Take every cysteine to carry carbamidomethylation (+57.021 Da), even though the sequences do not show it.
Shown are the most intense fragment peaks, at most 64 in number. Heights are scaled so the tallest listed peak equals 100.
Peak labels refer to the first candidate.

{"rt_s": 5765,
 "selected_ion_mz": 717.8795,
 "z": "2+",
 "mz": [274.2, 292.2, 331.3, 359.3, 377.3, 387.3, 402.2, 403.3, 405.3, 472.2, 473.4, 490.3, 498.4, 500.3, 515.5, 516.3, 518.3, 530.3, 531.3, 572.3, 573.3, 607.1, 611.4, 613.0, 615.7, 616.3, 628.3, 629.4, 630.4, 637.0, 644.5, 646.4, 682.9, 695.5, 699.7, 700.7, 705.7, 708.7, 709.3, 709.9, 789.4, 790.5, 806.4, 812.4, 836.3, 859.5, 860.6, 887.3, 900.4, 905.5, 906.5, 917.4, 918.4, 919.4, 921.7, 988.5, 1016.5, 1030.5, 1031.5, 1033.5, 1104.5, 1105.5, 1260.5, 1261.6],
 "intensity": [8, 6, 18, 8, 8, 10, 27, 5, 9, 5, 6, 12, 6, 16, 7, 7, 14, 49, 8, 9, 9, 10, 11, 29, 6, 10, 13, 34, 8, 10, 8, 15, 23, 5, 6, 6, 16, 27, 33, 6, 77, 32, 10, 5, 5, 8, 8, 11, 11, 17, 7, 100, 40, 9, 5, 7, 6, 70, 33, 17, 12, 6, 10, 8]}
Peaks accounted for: y2 = 274.2, y3 = 331.3, y4 = 402.2, y5 = 530.3, y6 = 629.4, y7 = 789.4, y8 = 917.4, y9 = 1030.5, y10^2+ = 572.3, y11^2+ = 616.3, y12^2+ = 644.5, b3 = 292.2, b4 = 405.3, b5 = 518.3, b6 = 646.4, b7 = 806.4, b8 = 905.5, b9 = 1033.5, b10 = 1104.5, b12 = 1260.5, y6-18 = 611.4, y8-17 = 900.4, b4-18 = 387.3, b5-18 = 500.3, b6-18 = 628.3, b9-17 = 1016.5, a5 = 490.3, precursor-18^2+ = 709.3, y4 13C = 403.3, y5 13C = 531.3, y6 13C = 630.4, y7 13C = 790.5, b8 13C = 906.5, y8 13C = 918.4, y9 13C = 1031.5, b10 13C = 1105.5, b12 13C = 1261.6
Peptide matches:
* FGSILQCVQAGVR, probability 99%
Chemical formula: C62H103N19O18S
Monoisotopic mass: 1433.7449 Da
Precursor mass error: -0.3 ppm
Intensity explained: 75%
Bond coverage: 12 of 12
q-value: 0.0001
Order not shown by the fragments: none

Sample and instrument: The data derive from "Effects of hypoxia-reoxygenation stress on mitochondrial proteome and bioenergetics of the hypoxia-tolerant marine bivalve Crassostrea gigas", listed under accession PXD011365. Sample species: Magallana gigas. Sample details: material: gill mitochondria; extract: phosphoprotein-enriched mitochondrial proteins. The protease here was trypsin. Fragmentation: CID. Fragment m/z values are accurate only to about 0.5.